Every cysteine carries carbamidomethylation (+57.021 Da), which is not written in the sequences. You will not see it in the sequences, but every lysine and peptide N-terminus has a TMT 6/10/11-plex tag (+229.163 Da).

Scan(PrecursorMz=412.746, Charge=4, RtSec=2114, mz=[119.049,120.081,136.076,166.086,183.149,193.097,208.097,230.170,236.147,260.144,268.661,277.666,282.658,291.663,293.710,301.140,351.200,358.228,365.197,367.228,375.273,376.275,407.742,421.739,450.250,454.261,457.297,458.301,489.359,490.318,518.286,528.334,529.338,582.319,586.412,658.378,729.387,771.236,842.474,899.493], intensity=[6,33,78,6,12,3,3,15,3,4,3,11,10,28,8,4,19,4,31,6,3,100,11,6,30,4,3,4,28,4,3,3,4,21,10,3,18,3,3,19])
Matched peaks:
376.275  y1
489.359  y2
586.412  y3
293.710  y3(2+)
367.228  b1
454.261  b2
582.319  b3
291.663  b3(2+)
729.387  b4
365.197  b4(2+)
842.474  b5
421.739  b5(2+)
899.493  b6
450.250  b6(2+)
282.658  b3-H2O(2+)
120.081  immonium F
136.076  immonium Y
230.170  intact tag
Proposed peptides:
1. HSQFIGYPIK (confident, 99%)
Chemical formula: C73[13C]8H124N16[15N]2O18; Intensity explained: 79%; Cleavages seen: 9 of 9; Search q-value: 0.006; Measured neutral mass: 1646.955 Da

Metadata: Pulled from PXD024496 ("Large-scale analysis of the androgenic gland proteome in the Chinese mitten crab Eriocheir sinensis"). The sample was obtained from Eriocheir sinensis. Conditions of this sample: material: androgenic gland. Protease for the digest: trypsin. Instrument: Q Exactive HF (fragmentation by HCD).